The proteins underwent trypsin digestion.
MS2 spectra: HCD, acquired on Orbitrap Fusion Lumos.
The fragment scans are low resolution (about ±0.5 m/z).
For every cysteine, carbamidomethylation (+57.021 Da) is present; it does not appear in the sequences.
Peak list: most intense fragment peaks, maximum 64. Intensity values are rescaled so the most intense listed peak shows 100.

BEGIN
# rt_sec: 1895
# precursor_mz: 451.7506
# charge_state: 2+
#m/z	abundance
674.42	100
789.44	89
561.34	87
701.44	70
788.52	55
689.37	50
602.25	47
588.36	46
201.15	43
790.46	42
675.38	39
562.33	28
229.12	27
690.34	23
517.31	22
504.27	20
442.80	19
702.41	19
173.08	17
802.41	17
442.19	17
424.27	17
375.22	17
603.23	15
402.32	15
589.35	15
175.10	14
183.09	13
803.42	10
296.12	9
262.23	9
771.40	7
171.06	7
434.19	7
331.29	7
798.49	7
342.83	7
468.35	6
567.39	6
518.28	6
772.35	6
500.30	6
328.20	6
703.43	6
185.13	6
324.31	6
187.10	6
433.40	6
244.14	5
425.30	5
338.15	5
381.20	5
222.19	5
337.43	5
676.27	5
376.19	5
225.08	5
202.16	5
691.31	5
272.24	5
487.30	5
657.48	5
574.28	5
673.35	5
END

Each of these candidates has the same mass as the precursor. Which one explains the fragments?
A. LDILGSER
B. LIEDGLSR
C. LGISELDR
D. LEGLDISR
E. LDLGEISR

Choice E (LDLGEISR). b and y ion matches: 7 for A, 5 for B, 4 for C, 5 for D and 9 for E.

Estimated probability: 99%
Annotation: y1 = 175.10, y2 = 262.23, y3 = 375.22, y4 = 504.27, y5 = 561.34, y6 = 674.42, y7 = 789.44, b2 = 229.12, y4-NH3 = 487.30, y7-H2O = 771.40, b3-H2O = 324.31, b4-H2O = 381.20, a2 = 201.15, a5 = 500.30, p-H2O++ = 442.80, y3 isotope = 376.19, y5 isotope = 562.33, y6 isotope = 675.38, y7 isotope = 790.46